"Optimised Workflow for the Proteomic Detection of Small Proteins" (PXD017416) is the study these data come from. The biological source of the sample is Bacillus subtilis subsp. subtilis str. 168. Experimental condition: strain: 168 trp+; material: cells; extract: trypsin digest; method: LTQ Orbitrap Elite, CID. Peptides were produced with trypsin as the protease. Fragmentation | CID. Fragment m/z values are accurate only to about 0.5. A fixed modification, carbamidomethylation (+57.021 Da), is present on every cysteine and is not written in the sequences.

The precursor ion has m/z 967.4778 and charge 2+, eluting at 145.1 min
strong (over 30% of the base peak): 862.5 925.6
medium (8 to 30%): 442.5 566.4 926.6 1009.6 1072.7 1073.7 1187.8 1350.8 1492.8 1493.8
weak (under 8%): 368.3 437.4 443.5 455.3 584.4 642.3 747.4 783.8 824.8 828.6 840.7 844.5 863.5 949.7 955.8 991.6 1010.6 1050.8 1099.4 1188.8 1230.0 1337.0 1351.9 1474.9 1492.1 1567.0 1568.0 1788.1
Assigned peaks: y4 at 442.5, y8 at 828.6, y9 at 925.6, y10 at 1072.7, y11 at 1187.8, y12 at 1350.8, y14 at 1567.0, y15^2 at 840.7, b3 at 368.3, b4 at 455.3, b5 at 584.4, b6 at 747.4, b7 at 862.5, b8 at 1009.6, b13 at 1492.8, b16 at 1788.1, b4-H2O at 437.4, b5-H2O at 566.4, b7-H2O at 844.5, b8-H2O at 991.6, b13-H2O at 1474.9, y4 M+1 at 443.5, b7 M+1 at 863.5, y9 M+1 at 926.6, b8 M+1 at 1010.6, y10 M+1 at 1073.7, y11 M+1 at 1188.8, y12 M+1 at 1351.9, b13 M+1 at 1493.8, y14 M+1 at 1568.0
Best hit: [+26.0157]-DLLSEYDFPGDDVPVVK
How sure: probable
Calculated mass: 1932.9357 Da | Mass error: +2.8 ppm | Bonds covered: 10 of 16 | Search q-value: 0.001 | Protein match: Elongation factor Tu (tuf, P33166) | Residues: 157-173 | Observed mass: 1932.941 Da | Order not shown by the fragments: D1-L2, G10-V13, P14-V16